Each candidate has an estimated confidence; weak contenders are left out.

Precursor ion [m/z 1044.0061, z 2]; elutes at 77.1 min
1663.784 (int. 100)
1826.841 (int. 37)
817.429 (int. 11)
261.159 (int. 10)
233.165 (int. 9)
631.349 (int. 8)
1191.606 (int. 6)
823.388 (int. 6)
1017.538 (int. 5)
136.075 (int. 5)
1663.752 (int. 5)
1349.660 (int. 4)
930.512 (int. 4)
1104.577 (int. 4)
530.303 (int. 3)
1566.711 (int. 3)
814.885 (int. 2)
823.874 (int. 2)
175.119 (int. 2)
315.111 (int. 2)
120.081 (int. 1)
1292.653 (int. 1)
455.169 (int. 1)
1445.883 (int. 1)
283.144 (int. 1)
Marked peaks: y1+ +R (175.119), y4+ +NQL (530.303), y5+ +T (631.349), y6+ +W (817.429), y7+ +L (930.512), y8+ +S (1017.538), y9+ +S (1104.577), y10+ +S (1191.606), y11+ +T (1292.653), y12+ +G (1349.660), y14+ +GC(cam) (1566.711), y15+ +P (1663.784), y16+ +Y (1826.841), b2+ +IF (261.159), y15-H2O++ (823.388), y15-NH3++ (823.874), a2+ (233.165), int. PGC(cam) (315.111), imm. F (120.081), imm. Y (136.075)
Candidate sequences:
#1 IFYPGC(cam)GTSSSLWTNQLR, very strong
Monoisotopic mass: 2085.9942 Da | Precursor mass error: +1.6 ppm | Intensity explained: 96% | Protein: Dynein, axonemal, heavy chain 3, isoform D (Dnah3, Q9VZ77) | Protein's organism: Drosophila melanogaster | Measured neutral mass: 2085.998 Da | Residues whose order the peaks leave open: I1-F2, G5-C6, N15-L17

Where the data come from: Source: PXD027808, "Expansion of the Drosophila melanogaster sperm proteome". Origin (species): Drosophila melanogaster. Conditions of this sample: strain: w1118; material: sperm from seminal vesicles; time: 7 days old; medium: cornmeal medium. The protease here was trypsin. Data were collected on Q Exactive.